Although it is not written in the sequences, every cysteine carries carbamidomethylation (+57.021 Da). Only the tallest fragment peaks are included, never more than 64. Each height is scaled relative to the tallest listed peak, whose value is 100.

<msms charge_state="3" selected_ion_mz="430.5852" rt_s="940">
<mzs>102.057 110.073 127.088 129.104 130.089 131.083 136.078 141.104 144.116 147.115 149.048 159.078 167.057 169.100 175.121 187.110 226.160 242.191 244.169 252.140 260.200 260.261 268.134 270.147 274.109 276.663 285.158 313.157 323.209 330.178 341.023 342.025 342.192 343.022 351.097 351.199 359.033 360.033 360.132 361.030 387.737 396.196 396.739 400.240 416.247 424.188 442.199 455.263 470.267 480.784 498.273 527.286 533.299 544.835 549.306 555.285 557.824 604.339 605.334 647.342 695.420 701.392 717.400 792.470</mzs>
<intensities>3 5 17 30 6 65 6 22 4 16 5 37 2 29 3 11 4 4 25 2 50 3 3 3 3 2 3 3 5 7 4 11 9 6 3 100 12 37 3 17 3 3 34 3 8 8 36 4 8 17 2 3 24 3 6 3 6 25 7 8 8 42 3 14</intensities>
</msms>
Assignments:
ion	m/z
y1	147.115
y4	533.299
y6	717.400
y1-H2O	129.104
y1-NH3	130.089
Likeliest peptide: TTNKKPSIWSK
How sure: 0.55
Close rivals: something unlisted 0.45

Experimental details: The sample under study is from Homo sapiens. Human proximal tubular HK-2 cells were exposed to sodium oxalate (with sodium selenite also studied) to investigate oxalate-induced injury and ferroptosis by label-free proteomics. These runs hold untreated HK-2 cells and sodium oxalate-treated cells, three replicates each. Conditions of this sample: strain: HK-2; material: cells; treatment: sodium oxalate. enzyme=trypsin. Data were collected with HCD fragmentation on Q Exactive.